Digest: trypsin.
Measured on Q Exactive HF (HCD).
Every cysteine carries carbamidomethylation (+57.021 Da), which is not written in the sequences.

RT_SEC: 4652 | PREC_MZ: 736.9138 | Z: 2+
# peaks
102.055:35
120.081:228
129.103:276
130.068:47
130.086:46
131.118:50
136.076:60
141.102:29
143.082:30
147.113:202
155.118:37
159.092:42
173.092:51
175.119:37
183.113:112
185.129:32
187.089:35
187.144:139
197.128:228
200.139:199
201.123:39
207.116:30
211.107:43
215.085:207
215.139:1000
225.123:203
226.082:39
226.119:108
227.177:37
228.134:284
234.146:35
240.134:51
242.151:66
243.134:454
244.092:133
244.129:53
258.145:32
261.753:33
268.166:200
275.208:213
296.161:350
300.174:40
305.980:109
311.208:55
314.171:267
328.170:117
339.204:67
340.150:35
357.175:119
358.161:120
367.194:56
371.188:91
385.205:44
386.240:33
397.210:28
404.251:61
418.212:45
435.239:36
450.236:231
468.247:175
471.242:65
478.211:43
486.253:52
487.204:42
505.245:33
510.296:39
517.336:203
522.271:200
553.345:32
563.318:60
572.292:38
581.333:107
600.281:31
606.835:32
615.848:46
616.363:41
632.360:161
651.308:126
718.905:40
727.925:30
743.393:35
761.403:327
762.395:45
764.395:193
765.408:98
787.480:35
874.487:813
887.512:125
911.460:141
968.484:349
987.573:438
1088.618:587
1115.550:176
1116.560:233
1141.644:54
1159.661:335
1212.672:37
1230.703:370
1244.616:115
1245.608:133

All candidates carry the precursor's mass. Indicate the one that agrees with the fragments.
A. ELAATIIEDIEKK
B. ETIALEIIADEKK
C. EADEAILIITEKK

A.

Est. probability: 99%
Marked peaks: [(147.113, "y1"), (275.208, "y2"), (404.251, "y3"), (517.336, "y4"), (632.360, "y5"), (761.403, "y6"), (874.487, "y7"), (987.573, "y8"), (1088.618, "y9"), (1159.661, "y10"), (1230.703, "y11"), (615.848, "y11(2+)"), (243.134, "b2"), (314.171, "b3"), (385.205, "b4"), (486.253, "b5"), (129.103, "y1-H2O"), (130.086, "y1-NH3"), (386.240, "y3-H2O"), (743.393, "y6-H2O"), (1141.644, "y10-H2O"), (1212.672, "y11-H2O"), (225.123, "b2-H2O"), (296.161, "b3-H2O"), (367.194, "b4-H2O"), (468.247, "b5-H2O"), (581.333, "b6-H2O"), (102.055, "a1"), (215.139, "a2"), (143.082, "internal AA"), (173.092, "internal AT"), (185.129, "internal LA"), (226.119, "internal AAT-H2O"), (227.177, "internal II"), (240.134, "internal EK-H2O"), (244.129, "internal AAT"), (258.145, "internal EK"), (340.150, "internal IED-H2O"), (358.161, "internal IED"), (471.242, "internal IIED"), (487.204, "internal EDIE")]